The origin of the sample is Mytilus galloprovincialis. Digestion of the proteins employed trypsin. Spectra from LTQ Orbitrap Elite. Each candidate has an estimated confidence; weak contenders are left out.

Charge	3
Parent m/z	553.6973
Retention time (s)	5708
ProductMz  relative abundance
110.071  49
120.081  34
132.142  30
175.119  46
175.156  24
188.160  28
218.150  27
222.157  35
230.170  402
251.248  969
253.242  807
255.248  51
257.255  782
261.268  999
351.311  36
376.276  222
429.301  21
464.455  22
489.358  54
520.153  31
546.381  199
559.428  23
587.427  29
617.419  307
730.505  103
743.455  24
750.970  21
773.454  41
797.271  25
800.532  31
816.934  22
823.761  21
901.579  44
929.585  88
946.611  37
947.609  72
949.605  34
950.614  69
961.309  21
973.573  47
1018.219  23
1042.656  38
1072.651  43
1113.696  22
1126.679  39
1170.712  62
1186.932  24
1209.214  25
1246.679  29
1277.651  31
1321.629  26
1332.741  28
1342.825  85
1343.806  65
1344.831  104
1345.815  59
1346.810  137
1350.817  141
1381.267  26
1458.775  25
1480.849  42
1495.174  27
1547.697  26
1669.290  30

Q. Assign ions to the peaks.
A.
376.276	y1 +K(+229.16)
489.358	y2 +I
546.381	y3 +G
617.419	y4 +A
730.505	y5 +L
973.573	y7 +NE
1072.651	y8 +V
587.427	b1 +(+229.16)-K(+229.16)
800.532	b3 +VN
929.585	b4 +E
1042.656	b5 +L
1113.696	b6 +A
1170.712	b7 +G
559.428	a1
901.579	a4
230.170	whole tag

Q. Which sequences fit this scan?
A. (+229.16)-K(+229.16)VNELAGIK(+229.16)
Conf.: 0.99
Other possibilities: none close

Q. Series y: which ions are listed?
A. y1, y2, y3, y4, y5, y7 and y8.